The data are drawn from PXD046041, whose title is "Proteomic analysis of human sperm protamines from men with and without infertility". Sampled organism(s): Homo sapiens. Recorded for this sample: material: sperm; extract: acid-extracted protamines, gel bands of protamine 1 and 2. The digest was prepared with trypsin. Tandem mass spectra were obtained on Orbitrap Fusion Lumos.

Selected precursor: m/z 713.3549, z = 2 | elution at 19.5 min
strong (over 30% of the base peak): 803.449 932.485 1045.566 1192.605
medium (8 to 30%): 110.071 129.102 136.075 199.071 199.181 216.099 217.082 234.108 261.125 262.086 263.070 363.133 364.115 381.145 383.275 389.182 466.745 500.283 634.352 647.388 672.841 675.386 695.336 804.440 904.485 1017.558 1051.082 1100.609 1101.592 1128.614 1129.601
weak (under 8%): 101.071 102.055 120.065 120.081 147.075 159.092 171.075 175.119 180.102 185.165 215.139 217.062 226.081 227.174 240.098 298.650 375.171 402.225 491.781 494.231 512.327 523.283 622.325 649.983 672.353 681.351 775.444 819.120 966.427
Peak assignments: b7 932.485, b8 1045.566, b9 1192.605, b6 803.449, y2-18 216.099, y2-17 217.082, a7 904.485, internal M[Oxidation]N 262.086, b9-64 1128.614, y3-17 364.115, b7^2 466.745, b5 675.386, immonium Y 136.075, y2 234.108, y3 381.145, b3 383.275, a2 199.181, y3-18 363.133, internal LM[Oxidation] 261.125, a5 647.388, b8^2 523.283, y1-18 102.055, immonium Q 101.071, b2 227.174, b4 512.327, a6 775.444, y4 494.231, b6^2 402.225, internal LM[Oxidation]N 375.171, y1 120.065
Putative IDs: {"LLREYQELM[Oxidation]NT": "high, 99%"}
Mods: oxidation on M9 | Monoisotopic mass: 1424.6970 Da | Error: -1.2 ppm | Matched intensity: 67% | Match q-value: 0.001 | Taxon: Homo sapiens | Peptide ends: one end was not made by the enzyme | Order not shown by the fragments: none